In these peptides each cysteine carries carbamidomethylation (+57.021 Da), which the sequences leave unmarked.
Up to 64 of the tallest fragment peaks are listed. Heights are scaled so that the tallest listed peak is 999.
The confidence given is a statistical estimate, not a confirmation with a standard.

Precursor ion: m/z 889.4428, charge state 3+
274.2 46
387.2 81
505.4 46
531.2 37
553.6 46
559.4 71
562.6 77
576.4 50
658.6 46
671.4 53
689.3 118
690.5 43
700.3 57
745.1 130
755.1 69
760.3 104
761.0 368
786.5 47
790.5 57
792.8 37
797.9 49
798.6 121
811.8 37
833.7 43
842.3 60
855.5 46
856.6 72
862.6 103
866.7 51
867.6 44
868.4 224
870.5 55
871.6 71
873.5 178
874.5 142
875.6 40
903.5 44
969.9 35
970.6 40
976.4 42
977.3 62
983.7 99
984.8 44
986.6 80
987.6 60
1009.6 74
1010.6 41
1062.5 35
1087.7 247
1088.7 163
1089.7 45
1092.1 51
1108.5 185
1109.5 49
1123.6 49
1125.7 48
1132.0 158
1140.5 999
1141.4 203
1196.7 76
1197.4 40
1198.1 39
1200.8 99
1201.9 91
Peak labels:
ion	m/z
y5	700.3
y8 +PLV	1009.6
y15^2	855.5
y19^2	1092.1
y20^2 +P	1140.5
y20^3	761.0
y21^2 +I	1197.4
y21^3	798.6
b2 +CI	274.2
b3 +I	387.2
y20-18^2 or y20-17^2	1132.0
y8 iso1	1010.6
First choice: CIIPN[Deamidated]ETKSPGVMDNPLVM[Oxidation]HQLR, 0.90
PTMs: deamidation on N5 and oxidation on M19
Formula: C113H188N32O36S3
Theoretical neutral mass: 2665.3026 Da
Error: +1.5 ppm
Cleavages seen: 6 of 22
Source protein: Myosin-7 (Myh7, Q91Z83)
Protein's organism: Mus musculus

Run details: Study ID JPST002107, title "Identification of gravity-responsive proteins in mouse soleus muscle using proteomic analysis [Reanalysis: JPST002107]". organism=Mus musculus. Proteins were cut into peptides with trypsin. MS/MS on LTQ Orbitrap Elite, fragmentation by CID. Low-resolution MS/MS; allow 0.5 m/z on fragment masses.